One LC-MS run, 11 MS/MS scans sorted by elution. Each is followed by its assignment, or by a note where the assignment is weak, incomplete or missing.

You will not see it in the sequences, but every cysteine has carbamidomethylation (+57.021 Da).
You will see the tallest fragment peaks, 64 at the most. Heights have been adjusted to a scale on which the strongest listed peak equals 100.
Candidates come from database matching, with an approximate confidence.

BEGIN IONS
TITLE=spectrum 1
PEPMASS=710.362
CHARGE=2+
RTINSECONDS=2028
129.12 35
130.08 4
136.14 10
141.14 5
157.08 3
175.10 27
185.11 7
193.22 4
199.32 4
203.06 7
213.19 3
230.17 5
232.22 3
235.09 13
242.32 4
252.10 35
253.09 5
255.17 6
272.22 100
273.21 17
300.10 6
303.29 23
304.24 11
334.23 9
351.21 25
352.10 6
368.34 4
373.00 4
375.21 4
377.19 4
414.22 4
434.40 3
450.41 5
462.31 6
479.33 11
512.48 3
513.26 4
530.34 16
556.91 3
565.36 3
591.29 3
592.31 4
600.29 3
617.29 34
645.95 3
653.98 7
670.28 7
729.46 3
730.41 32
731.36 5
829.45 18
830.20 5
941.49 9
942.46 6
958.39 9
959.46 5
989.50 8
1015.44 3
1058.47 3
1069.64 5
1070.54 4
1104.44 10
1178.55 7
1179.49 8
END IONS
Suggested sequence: NHVQPIGMGVDPR, fairly confident, 85% or something else, doubtful, 15%
Modified residues: none
Share of listed intensity explained: 41%
Measured neutral mass: 1418.709 Da
Annotated peaks: 272.22 y2 | 252.10 b2 | 175.10 y1 | 351.21 b3 | 235.09 b2-NH3 | 479.33 b4 | 334.23 b3-NH3 | 941.49 y9 | 942.46 y9 iso1 | 255.17 y2-NH3 | 352.10 b3 iso1 | 1069.64 y10 | 1070.54 y10 iso1 | 729.46 b7-NH3 | 157.08 y1-H2O | 1015.44 b10-H2O

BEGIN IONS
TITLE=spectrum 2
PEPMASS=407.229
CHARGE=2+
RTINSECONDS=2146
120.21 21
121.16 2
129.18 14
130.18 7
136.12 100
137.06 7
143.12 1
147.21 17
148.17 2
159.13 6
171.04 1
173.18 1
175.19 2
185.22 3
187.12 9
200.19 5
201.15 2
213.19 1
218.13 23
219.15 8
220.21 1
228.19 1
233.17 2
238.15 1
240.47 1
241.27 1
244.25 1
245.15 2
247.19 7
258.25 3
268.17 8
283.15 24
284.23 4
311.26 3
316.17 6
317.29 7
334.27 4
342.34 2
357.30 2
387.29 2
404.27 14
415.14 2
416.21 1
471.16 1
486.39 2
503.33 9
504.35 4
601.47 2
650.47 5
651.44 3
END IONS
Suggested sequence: YFVSVAK, fairly confident, 95%
Modified residues: none
Share of listed intensity explained: 41%
Measured neutral mass: 812.443 Da
Annotated peaks: 283.15 a2 | 218.13 y2 | 120.21 immonium F | 147.21 y1 | 404.27 y4 | 129.18 y1-H2O | 503.33 y5 | 317.29 y3 | 200.19 y2-H2O | 650.47 y6 | 504.35 y5 iso1 | 311.26 b2

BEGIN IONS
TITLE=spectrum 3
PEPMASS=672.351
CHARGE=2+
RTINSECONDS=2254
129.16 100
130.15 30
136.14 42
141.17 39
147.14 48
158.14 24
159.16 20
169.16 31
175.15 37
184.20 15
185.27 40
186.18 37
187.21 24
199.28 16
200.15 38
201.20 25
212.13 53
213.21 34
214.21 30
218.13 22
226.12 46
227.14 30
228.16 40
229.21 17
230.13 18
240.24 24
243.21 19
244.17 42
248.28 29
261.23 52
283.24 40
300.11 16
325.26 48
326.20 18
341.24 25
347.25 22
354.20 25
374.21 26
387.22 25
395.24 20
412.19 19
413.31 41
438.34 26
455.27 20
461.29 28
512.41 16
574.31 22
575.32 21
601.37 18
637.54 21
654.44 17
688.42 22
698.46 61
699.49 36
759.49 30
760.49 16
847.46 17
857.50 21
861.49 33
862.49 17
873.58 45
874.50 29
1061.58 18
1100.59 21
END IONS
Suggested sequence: QDPNGAYAAVIPK, doubtful, 35% or DQPNGAYAAVIPK, doubtful, 5% or something else, tentative, 60%
Measured neutral mass: 1342.687 Da
Annotated peaks (best match): 129.16 y1-H2O | 147.14 y1 | 226.12 b2-H2O or y2-H2O | 136.14 immonium Y | 244.17 y2 or b2 | 438.34 y4-H2O or b4-NH3 | 341.24 b3 | 1100.59 y11 or b11 | 455.27 b4 | 512.41 b5

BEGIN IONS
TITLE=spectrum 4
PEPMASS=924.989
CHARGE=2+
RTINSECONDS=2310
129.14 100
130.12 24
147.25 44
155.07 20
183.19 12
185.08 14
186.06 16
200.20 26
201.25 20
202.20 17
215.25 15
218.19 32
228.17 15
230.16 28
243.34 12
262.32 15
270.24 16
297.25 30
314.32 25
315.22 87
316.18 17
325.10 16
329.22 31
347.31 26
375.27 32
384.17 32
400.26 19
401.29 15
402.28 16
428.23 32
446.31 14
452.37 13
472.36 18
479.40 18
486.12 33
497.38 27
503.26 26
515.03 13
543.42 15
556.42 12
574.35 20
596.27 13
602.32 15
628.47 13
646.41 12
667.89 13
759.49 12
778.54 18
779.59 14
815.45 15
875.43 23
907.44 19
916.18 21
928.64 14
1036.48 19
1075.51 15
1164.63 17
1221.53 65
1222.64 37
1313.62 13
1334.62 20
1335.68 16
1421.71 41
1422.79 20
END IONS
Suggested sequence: not identified
Measured neutral mass: 1847.963 Da

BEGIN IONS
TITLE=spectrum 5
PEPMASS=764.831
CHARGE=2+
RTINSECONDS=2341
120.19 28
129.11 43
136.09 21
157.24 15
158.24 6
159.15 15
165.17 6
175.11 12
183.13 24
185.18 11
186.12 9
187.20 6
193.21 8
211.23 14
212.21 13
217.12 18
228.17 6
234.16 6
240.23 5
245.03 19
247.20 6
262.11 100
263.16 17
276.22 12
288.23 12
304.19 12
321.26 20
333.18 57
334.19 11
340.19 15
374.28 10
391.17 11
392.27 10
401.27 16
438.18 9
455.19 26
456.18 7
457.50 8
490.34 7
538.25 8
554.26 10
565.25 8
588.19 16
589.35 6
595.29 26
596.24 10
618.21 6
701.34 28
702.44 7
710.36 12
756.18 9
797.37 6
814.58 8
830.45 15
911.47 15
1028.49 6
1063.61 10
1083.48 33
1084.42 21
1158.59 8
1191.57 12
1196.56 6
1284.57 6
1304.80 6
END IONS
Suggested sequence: no confident match
Measured neutral mass: 1527.647 Da

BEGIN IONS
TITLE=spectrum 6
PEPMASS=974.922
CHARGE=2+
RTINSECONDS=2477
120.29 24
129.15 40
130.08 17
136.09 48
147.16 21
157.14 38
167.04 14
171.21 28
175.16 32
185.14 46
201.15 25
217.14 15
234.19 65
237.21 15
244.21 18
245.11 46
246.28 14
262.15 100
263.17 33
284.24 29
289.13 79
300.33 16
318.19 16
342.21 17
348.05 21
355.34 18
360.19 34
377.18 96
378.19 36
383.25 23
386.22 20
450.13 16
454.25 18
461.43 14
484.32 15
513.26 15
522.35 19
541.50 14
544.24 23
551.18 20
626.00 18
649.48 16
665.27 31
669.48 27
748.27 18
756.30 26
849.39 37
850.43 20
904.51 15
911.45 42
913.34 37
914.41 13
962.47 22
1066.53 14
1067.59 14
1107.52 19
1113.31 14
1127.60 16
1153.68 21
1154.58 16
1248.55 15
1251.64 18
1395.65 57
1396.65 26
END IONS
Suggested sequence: none found
Measured neutral mass: 1947.829 Da

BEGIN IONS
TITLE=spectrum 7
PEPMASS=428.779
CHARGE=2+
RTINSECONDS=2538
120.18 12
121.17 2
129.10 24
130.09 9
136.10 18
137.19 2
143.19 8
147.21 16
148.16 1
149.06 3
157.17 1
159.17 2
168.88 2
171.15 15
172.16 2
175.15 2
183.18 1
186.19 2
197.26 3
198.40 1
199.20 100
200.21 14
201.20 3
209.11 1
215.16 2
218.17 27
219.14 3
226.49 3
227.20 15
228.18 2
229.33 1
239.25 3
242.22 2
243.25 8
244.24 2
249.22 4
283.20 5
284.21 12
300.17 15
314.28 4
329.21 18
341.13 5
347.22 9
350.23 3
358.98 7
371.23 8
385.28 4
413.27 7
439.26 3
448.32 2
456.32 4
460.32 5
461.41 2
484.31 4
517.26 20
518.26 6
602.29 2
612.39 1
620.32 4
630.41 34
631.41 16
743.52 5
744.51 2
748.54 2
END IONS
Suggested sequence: LILGLEAK, confident, 98%
Modified residues: none
Share of listed intensity explained: 57%
Measured neutral mass: 855.543 Da
Annotated peaks: 199.20 a2 | 630.41 y6 | 218.17 y2 | 129.10 y1-H2O | 517.26 y5 | 329.21 y3-H2O | 147.21 y1 | 631.41 y6 iso1 | 227.20 b2 | 347.22 y3 | 518.26 y5 iso1 | 743.52 y7 | 460.32 y4 | 744.51 y7 iso1 | 461.41 y4 iso1

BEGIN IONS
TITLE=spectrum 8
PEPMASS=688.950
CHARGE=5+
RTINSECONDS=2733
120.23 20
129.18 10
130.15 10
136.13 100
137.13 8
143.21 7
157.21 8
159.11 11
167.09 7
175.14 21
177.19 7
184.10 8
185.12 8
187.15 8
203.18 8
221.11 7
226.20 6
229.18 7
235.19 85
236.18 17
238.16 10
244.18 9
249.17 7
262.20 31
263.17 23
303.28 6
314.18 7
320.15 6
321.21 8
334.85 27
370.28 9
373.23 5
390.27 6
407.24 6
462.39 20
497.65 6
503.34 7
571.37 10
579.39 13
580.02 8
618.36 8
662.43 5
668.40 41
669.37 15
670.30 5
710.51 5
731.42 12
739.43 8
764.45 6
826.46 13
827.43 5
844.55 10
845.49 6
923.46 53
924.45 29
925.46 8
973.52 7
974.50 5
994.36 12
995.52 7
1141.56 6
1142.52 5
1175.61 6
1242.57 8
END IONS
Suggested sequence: no confident match
Measured neutral mass: 3439.714 Da

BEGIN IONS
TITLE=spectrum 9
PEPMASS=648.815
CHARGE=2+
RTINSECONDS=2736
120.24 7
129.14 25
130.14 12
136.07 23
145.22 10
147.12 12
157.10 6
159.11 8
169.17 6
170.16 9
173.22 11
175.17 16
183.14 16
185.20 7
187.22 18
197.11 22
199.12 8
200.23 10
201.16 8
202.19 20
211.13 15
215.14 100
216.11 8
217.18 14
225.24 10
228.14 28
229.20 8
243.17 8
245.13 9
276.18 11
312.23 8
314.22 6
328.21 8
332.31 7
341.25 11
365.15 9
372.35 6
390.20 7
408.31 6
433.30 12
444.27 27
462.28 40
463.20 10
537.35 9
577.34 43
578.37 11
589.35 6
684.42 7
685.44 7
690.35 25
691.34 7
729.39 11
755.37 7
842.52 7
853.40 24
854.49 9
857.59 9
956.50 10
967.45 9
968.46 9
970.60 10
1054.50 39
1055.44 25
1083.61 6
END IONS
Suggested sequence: not identified
Measured neutral mass: 1295.615 Da

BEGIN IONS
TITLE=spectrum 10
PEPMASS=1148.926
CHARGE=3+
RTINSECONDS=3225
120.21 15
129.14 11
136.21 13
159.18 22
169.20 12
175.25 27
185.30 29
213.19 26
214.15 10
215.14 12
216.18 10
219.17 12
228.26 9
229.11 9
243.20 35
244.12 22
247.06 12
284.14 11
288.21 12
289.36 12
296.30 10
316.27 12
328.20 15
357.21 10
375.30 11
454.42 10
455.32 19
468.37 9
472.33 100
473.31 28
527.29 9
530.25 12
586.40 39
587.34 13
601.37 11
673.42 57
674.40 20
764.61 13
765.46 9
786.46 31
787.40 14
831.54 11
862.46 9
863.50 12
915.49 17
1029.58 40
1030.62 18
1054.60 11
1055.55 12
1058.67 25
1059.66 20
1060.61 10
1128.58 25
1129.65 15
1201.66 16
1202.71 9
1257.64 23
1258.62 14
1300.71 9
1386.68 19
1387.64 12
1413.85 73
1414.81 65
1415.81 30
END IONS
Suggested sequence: unknown
Measured neutral mass: 3443.756 Da

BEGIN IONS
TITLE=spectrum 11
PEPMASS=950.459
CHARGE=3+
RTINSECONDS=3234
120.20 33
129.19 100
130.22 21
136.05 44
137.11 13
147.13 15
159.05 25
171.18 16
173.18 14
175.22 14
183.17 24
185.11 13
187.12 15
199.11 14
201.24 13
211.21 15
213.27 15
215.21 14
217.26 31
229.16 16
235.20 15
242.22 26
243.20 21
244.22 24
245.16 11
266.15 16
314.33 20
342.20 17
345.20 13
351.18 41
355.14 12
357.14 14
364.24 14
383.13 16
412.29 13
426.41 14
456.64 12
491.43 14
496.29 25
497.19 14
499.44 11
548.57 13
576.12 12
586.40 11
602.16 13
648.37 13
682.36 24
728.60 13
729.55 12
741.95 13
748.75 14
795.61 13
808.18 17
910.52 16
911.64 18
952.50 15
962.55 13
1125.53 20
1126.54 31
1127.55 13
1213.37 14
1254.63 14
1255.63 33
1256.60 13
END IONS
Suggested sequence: unidentified
Measured neutral mass: 2848.355 Da

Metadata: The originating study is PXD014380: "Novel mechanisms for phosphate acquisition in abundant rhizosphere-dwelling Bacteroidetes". The sample derives from Flavobacterium sp. 316. Conditions of this sample: strain: DSM2064 (UW101); treatment: phosphate replete; dose: 1.4 mM KH2PO4; medium: Minimal A medium with glucose. The proteins were cleaved with trypsin. Instrument of acquisition: Orbitrap Fusion ETD. Fragments were measured at unit resolution, so match them within 0.5 m/z.